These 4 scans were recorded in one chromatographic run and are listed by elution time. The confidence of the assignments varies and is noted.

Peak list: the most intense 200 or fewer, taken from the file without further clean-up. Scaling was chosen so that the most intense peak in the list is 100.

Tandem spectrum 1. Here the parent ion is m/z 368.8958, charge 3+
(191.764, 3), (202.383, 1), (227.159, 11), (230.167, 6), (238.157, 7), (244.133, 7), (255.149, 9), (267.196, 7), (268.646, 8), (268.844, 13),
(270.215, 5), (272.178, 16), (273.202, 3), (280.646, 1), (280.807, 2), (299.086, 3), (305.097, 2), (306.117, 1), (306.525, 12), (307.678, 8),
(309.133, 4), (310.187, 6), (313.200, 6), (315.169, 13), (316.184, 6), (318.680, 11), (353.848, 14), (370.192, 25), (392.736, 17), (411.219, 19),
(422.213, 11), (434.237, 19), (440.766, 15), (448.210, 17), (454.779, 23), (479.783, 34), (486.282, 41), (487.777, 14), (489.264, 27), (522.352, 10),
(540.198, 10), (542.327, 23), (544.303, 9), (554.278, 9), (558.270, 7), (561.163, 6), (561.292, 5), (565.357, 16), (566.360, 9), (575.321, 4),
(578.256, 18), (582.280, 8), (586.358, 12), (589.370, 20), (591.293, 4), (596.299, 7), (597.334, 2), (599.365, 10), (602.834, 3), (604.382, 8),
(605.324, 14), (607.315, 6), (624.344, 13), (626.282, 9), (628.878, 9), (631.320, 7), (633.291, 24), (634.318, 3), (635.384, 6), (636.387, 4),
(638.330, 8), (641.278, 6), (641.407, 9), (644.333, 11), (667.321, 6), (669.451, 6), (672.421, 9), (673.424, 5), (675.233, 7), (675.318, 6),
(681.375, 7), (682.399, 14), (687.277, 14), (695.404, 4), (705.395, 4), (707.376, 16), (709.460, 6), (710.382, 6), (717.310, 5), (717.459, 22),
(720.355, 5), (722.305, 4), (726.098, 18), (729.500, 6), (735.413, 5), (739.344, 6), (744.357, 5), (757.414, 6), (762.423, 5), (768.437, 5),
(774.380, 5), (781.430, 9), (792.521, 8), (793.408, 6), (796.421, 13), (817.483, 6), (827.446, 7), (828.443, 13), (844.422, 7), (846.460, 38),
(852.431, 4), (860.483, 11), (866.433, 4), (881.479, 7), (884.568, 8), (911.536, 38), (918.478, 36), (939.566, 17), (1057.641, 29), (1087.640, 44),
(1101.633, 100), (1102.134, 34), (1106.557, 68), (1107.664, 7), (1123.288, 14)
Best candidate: unknown

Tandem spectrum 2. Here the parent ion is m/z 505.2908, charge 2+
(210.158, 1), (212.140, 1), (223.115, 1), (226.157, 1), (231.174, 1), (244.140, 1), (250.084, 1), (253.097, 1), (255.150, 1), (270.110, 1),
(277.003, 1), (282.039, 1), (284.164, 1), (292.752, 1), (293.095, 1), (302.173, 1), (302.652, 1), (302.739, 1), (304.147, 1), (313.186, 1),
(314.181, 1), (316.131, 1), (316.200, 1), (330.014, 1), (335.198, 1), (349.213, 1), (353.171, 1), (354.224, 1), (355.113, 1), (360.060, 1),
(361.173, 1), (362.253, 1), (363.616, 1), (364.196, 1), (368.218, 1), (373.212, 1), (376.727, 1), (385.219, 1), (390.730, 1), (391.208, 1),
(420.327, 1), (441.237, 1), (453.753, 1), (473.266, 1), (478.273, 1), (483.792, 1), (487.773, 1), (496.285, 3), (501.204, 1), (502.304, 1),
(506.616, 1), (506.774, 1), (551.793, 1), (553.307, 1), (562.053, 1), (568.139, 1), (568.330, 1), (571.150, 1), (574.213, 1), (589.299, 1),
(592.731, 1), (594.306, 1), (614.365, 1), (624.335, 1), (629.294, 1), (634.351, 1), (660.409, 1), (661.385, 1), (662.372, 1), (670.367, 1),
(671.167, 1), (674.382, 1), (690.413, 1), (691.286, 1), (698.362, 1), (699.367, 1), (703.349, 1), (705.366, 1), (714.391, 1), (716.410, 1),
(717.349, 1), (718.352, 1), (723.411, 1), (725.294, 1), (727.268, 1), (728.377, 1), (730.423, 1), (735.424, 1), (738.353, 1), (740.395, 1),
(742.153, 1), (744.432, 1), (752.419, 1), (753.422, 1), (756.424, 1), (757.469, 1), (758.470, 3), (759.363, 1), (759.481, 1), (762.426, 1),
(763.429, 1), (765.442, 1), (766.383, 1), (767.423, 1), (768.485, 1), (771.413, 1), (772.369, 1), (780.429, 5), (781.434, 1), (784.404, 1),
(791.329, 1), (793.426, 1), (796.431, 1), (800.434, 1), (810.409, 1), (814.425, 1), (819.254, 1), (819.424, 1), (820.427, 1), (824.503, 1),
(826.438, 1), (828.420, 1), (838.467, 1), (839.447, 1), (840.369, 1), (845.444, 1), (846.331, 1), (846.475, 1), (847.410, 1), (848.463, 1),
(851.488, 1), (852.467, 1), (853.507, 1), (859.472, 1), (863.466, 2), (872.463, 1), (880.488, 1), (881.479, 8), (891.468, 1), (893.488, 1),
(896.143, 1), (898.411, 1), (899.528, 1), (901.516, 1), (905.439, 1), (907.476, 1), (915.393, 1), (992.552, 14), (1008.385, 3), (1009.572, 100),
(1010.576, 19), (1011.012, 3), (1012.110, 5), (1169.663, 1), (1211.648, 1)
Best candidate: KTGVQFTTK
Conf.: 90%
Precursor mass error: +6.6 ppm
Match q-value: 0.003
Taxon: Homo sapiens
Fragment assignments: 1009.572 -> p | 1010.576 -> p iso1 | 881.479 -> y8 | 780.429 -> y7 | 496.285 -> y4 | 863.466 -> b8 | 845.444 -> b8-18 | 624.335 -> y5 | 441.237 -> y8^2 | 478.273 -> y4-18 | 762.426 -> b7 | 781.434 -> y7 iso1 | 763.429 -> b7 iso1 | 661.385 -> b6 | 723.411 -> y6 | 212.140 -> b2-18 | 349.213 -> y3

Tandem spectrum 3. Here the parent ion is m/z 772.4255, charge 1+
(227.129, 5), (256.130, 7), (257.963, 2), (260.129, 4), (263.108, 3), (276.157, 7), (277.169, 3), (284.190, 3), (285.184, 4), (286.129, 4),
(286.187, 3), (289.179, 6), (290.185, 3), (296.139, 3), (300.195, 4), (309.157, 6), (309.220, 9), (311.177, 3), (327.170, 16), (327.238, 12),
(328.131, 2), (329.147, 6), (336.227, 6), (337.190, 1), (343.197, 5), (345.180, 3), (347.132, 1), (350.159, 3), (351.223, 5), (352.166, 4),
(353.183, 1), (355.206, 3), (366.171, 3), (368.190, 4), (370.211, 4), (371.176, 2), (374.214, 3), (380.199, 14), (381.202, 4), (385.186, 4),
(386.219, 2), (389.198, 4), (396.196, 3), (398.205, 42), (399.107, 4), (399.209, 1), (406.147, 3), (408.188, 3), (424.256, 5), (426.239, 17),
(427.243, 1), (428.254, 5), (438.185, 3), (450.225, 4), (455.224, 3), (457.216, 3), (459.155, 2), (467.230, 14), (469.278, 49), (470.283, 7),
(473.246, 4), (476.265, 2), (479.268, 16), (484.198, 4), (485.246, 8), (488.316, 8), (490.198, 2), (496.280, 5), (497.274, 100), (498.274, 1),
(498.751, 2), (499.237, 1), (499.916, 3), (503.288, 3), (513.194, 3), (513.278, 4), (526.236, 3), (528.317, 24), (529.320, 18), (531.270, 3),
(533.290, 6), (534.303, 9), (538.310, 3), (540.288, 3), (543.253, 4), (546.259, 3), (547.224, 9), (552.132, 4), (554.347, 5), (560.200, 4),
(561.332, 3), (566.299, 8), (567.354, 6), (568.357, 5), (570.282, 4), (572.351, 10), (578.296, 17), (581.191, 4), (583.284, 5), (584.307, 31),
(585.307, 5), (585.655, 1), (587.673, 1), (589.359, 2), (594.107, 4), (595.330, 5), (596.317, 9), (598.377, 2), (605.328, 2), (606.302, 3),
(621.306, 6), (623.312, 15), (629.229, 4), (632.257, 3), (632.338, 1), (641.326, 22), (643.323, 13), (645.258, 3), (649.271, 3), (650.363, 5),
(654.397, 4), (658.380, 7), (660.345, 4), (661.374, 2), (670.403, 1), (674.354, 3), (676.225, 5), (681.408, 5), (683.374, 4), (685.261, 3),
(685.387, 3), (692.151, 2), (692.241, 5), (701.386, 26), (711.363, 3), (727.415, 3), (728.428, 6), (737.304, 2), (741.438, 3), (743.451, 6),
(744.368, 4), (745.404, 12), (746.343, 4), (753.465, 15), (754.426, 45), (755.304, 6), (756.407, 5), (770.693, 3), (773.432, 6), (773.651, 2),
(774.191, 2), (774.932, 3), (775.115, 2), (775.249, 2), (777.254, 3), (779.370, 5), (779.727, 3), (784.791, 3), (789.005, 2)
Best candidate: APASAVSGL
Conf.: 95%
Precursor mass error: +7.2 ppm
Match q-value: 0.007
Taxon: Homo sapiens
Fragment assignments: 497.274 -> b6 | 469.278 -> a6 | 398.205 -> b5 | 584.307 -> b7 | 701.386 -> y8 | 641.326 -> b8 | 426.239 -> internal PASAV | 479.268 -> b6-18 | 327.170 -> b4 | 623.312 -> b8-18 | 380.199 -> b5-18 | 566.299 -> b7-18 | 276.157 -> y3 | 470.283 -> a6 iso1 | 256.130 -> internal PAS | 309.157 -> b4-18 | 533.290 -> y6 | 585.307 -> b7 iso1 | 428.254 -> y5-18 | 381.202 -> b5-18 iso1 | 370.211 -> a5 | 683.374 -> y8-18 | 345.180 -> internal SAVS | 399.209 -> b5 iso1 | 498.274 -> b6 iso1 | 427.243 -> internal PASAV iso1

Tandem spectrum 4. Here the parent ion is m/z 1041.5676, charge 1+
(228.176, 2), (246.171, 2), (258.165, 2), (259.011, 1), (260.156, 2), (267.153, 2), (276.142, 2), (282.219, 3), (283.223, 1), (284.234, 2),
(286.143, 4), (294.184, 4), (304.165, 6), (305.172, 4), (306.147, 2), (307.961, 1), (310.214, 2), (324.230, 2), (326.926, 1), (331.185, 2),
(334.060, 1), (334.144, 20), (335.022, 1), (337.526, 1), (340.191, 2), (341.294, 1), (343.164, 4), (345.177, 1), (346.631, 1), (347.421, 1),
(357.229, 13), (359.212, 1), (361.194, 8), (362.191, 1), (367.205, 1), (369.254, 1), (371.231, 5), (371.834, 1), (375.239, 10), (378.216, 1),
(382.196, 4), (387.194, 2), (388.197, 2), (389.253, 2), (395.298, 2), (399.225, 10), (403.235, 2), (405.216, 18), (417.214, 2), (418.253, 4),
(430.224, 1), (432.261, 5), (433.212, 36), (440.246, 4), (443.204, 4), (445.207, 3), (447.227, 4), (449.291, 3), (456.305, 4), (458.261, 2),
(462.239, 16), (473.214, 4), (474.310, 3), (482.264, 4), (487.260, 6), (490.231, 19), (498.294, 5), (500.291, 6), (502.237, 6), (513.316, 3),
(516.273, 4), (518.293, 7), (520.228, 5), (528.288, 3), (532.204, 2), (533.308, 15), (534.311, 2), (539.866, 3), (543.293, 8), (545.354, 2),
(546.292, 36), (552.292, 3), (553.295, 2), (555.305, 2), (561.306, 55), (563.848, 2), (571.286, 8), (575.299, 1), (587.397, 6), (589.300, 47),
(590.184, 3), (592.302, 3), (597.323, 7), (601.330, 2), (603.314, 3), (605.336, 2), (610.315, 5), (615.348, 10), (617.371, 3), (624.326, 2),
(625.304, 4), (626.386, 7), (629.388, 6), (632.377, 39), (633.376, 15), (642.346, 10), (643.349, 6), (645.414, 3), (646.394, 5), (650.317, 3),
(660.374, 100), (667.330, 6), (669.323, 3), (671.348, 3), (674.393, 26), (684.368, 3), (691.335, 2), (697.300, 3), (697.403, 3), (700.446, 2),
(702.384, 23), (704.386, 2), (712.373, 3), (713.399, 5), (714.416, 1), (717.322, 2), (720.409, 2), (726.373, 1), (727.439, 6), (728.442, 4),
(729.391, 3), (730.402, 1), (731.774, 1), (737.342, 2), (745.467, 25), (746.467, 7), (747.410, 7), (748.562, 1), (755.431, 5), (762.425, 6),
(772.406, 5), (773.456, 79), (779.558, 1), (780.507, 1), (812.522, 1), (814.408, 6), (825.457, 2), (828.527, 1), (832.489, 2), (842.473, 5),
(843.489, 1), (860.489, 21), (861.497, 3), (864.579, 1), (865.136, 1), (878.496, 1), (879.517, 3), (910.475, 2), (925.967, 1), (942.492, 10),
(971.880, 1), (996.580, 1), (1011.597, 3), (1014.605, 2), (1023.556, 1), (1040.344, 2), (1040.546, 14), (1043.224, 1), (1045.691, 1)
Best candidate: VKFGEVISY
Conf.: 98%
Precursor mass error: +5.8 ppm
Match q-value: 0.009
Taxon: Homo sapiens
Fragment assignments: 660.374 -> b6 | 773.456 -> b7 | 561.306 -> b5 | 632.377 -> a6 | 433.212 -> internal FGEV | 745.467 -> a7 | 860.489 -> b8 | 334.144 -> internal FGE | 462.239 -> internal KFGE | 533.308 -> a5 | 633.376 -> a6 iso1 | 942.492 -> y8 | 375.239 -> b3 | 399.225 -> internal GEVI | 543.293 -> b5-18 | 746.467 -> a7 iso1 | 667.330 -> y6 | 814.408 -> y7 | 432.261 -> b4 | 610.315 -> y5 | 842.473 -> b8-18 | 382.196 -> y3 | 286.143 -> internal GEV | 861.497 -> b8 iso1 | 592.302 -> y5-18 | 832.489 -> a8 | 534.311 -> a5 iso1 | 1023.556 -> p-18 | 843.489 -> b8-18 iso1

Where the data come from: The analysed material came from Homo sapiens. Islets lysed by bead beating in IGEPAL buffer; HLA-I complexes immunoprecipitated with W6/32 beads, peptides acid-eluted, 5 kDa filtered, C18 cleaned; nanoElute Aurora C18 60 min gradient on timsTOF SCP, DDA-PASEF. Conditions of this sample: material: pancreatic islets; clinical group: non-diabetic donor; treatment: none (untreated); extract: HLA class I-bound peptides (W6/32 immunoprecipitation). Protease: none. MS/MS acquired on timsTOF SCP.